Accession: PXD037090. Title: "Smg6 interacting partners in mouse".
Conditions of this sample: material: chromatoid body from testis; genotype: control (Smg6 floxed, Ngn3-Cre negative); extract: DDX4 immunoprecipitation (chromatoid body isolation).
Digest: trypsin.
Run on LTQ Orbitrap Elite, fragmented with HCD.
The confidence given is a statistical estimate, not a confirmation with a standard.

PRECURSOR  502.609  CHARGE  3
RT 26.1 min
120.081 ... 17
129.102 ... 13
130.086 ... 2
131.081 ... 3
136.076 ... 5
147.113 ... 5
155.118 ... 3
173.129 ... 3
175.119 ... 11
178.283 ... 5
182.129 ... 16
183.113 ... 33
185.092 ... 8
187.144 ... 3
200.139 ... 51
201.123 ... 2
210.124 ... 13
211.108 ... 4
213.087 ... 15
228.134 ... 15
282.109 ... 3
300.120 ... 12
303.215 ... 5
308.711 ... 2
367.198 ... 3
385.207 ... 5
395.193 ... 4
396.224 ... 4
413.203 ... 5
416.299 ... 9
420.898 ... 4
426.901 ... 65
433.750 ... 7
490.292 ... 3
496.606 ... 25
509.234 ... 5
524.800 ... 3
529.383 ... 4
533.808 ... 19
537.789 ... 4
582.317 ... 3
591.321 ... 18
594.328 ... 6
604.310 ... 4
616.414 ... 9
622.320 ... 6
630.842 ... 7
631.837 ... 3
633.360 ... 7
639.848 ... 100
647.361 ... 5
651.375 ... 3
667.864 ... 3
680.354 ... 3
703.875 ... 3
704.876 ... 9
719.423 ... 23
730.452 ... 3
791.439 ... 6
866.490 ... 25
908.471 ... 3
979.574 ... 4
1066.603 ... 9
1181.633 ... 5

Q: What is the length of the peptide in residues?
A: 13 residues in total.

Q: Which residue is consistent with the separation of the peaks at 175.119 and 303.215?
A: The gap comes to 128.096. The residue that fits is lysine (K), residue mass 128.095.

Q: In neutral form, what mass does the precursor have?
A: 1504.805 Da [(m/z − 1.00728) × 3].

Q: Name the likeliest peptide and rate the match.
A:
- QVPDSLFCSLLKR, probability 99%

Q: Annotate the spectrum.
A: 120.081 imm F, 173.129 internal SL-CO, 175.119 y1+, 183.113 internal SL-H2O, 185.092 internal PD-CO, 200.139 a2+, 201.123 internal SL, 210.124 b2-H2O+, 211.108 b2-NH3+, 213.087 internal PD, 228.134 b2+, 282.109 internal PDS-H2O, 300.120 internal PDS, 303.215 y2+, 308.711 y5++, 413.203 internal PDSL, 416.299 y3+, 426.901 y11+++, 433.750 y7++, 490.292 y8++, 496.606 parent-H2O+++, 509.234 b5-H2O+, 524.800 y9-H2O++, 529.383 y4+, 533.808 y9++, 582.317 y10-H2O++, 591.321 y10++, 616.414 y5+, 622.320 b6-H2O+, 630.842 y11-H2O++, 639.848 y11++, 719.423 y6+, 866.490 y7+, 979.574 y8+, 1066.603 y9+, 1181.633 y10+